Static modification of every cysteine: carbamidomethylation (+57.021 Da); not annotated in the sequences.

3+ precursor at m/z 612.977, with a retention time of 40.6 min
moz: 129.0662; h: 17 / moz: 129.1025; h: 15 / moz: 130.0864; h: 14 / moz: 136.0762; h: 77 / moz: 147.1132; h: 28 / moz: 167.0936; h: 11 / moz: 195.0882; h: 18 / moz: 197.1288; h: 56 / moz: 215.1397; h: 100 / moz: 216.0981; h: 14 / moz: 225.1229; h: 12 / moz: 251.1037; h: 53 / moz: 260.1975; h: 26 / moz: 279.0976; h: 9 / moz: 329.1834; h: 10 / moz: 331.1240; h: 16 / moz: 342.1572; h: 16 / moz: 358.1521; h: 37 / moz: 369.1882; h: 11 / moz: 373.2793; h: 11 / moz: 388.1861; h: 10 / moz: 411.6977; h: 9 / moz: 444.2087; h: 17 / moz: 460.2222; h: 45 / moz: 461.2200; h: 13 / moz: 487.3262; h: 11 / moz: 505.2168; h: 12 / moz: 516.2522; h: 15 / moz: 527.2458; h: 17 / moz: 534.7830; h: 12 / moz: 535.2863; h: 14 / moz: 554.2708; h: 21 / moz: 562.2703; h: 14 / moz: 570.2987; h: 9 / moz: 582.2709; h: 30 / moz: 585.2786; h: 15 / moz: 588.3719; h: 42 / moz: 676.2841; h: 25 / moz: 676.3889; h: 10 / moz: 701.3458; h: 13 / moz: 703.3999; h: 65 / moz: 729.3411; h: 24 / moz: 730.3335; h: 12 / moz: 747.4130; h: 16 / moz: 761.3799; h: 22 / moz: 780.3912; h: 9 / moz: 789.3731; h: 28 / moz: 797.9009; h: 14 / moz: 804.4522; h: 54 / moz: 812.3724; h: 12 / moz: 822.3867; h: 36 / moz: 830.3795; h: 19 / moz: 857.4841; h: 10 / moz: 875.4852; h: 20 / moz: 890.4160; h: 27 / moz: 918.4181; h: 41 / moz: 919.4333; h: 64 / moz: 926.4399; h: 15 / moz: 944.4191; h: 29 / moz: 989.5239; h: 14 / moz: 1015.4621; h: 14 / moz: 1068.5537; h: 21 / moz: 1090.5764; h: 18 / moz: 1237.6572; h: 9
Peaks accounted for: y1 147.1132 | y2 260.1975 | y3 373.2793 | y4 487.3262 | y5 588.3719 | y6 703.3999 | y7 804.4522 | y8 875.4852 | y9 989.5239 | y10 1090.5764 | y11 1237.6572 | y14^2 797.9009 | b14^2 789.3731 | y1-H2O 129.1025 | y1-NH3 130.0864 | y8-H2O 857.4841 | b2-H2O 225.1229 | b3-H2O 388.1861 | b5-H2O 582.2709 | b6-H2O 729.3411 | b7-H2O 830.3795 | b8-H2O 944.4191 | b9-H2O 1015.4621 | a2 215.1397 | int GH-CO 167.0936 | int GH 195.0882 | int TN 216.0981 | int TNL 329.1834 | int DTN 331.1240 | int GHF 342.1572 | int YGH 358.1521 | int DTNL 444.2087 | int YGHF 505.2168 | imm(Y) 136.0762
Call: EIYGHFTNATDTNLLK (confident, 99%)
Modified residues: none; Elemental formula: C82H125N21O27; Calculated monoisotopic mass: 1835.9054 Da; Share of listed intensity explained: 56%; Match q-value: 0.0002; Protein match: Guanine nucleotide-binding protein alpha-2 subunit (FUG_LOCUS179026, A0A2H3GLZ1); Protein's organism: Gibberella zeae; Neutral mass: 1835.909 Da; Order taken from the database: E1-I2, Y3-H5

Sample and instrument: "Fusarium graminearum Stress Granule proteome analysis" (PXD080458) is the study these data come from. Material from Fusarium graminearum was analysed. Experimental condition: extract: stress granule-enriched fraction. Peptides were generated by digestion with trypsin. Acquired on Q Exactive.